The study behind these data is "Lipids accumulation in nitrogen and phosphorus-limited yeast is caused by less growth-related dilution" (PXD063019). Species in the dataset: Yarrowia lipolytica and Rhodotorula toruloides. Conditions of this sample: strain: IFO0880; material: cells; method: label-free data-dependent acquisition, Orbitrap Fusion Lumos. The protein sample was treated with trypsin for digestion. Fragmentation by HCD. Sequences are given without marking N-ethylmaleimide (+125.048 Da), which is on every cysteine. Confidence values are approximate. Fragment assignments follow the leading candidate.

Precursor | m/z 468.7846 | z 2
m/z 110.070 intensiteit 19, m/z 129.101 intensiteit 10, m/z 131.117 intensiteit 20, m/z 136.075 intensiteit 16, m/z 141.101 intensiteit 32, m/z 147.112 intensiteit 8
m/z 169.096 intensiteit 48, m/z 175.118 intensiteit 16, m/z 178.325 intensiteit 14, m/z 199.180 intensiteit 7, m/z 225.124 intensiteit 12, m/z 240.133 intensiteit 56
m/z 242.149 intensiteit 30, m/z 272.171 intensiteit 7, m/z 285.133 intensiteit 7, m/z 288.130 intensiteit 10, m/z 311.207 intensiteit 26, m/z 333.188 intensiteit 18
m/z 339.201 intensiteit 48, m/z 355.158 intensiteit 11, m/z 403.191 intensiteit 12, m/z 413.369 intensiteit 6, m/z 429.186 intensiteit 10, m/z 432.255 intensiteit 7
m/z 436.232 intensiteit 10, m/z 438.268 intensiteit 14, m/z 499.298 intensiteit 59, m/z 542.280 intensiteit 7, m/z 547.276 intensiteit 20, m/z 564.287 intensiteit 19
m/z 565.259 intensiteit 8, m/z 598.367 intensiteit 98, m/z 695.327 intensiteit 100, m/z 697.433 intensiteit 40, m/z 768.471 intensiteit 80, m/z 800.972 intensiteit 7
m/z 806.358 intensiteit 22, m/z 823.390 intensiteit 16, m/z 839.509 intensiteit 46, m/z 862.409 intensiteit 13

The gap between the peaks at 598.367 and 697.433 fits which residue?
The interval measures 99.066 and matches valine (V), residue mass 99.068.

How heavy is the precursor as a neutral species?
Neutral mass: 935.555 Da; formula: (m/z − 1.00728) × 2.

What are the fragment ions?
175.118 -> y1 +R; 272.171 -> y2 +P; 499.298 -> y5 +GGL; 598.367 -> y6 +V; 697.433 -> y7 +V; 768.471 -> y8 +A; 839.509 -> y9 +A; 169.096 -> b2 +PA; 240.133 -> b3 +A; 339.201 -> b4 +V; 438.268 -> b5 +V; 141.101 -> a2; 311.207 -> a4; 242.149 -> AAV internal

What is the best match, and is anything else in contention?
PAAVVGGLPR
ID confidence: 99%

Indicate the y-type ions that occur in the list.
y1, y2, y5, y6, y7, y8 and y9.

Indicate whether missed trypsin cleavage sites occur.
Zero.

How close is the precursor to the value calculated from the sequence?
Using the theoretical m/z of 468.7849, one obtains an error of -0.6 ppm.

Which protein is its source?
RHTO0S04e07558g1_1 (RHTO0S_04e07558g, A0A061APW3, Rhodotorula toruloides), residues 38 to 47; number of other genes with the same peptide: 2.